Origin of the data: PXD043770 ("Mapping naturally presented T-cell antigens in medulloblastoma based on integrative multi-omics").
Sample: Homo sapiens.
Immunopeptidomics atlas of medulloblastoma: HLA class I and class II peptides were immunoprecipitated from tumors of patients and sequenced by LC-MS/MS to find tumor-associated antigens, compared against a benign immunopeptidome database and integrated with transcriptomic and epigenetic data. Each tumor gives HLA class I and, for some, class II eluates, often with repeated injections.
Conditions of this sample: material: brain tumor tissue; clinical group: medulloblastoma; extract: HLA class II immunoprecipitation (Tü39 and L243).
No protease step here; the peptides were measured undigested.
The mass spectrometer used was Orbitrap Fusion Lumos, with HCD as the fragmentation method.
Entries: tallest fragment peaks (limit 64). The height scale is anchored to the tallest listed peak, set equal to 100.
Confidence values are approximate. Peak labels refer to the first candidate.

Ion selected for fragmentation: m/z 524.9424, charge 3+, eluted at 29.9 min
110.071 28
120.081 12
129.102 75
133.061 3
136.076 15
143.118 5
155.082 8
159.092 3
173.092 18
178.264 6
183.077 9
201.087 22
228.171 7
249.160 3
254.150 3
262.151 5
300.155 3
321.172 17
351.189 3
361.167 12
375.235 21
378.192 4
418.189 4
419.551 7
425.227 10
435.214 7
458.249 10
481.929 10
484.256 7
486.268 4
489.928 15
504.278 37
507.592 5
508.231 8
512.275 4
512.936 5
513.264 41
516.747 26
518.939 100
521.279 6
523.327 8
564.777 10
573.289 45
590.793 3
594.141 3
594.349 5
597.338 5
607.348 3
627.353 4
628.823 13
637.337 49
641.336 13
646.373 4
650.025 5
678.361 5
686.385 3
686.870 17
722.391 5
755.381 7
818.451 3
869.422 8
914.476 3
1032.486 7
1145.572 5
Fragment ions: 110.071 Imm-H; 136.076 Imm-Y; 173.092 a2+; 183.077 b2-H2O+; 201.087 b2+; 228.171 VK internal; 262.151 y2+; 300.155 b3+; 321.172 y5++; 375.235 y3+; 378.192 y6++; 425.227 y10+++; 435.214 y7++; 458.249 y11+++; 481.929 y12+++; 486.268 y4-H2O+; 504.278 y4+; 508.231 y8-NH3++; 516.747 y8++; 518.939 precursor-H2O+++; 523.327 b5-H2O+; 564.777 y9-NH3++; 573.289 y9++; 590.793 b10-H2O++; 628.823 y10-NH3++; 637.337 y10++; 641.336 y5+; 678.361 y11-NH3++; 686.385 b6-H2O+; 686.870 y11++; 722.391 y12++; 755.381 y6+; 869.422 y7+; 914.476 b8-H2O+; 1032.486 y8+; 1145.572 y9+
Candidates, best first:
1. EAVKLYNNHEIRS (prob. 0.99)
Chemical formula: C68H109N21O22 | Calculated monoisotopic mass: 1571.8056 Da | From protein: Heterogeneous nuclear ribonucleoprotein Q (SYNCRIP, O60506) | Organism: Homo sapiens | Observed mass: 1571.805 Da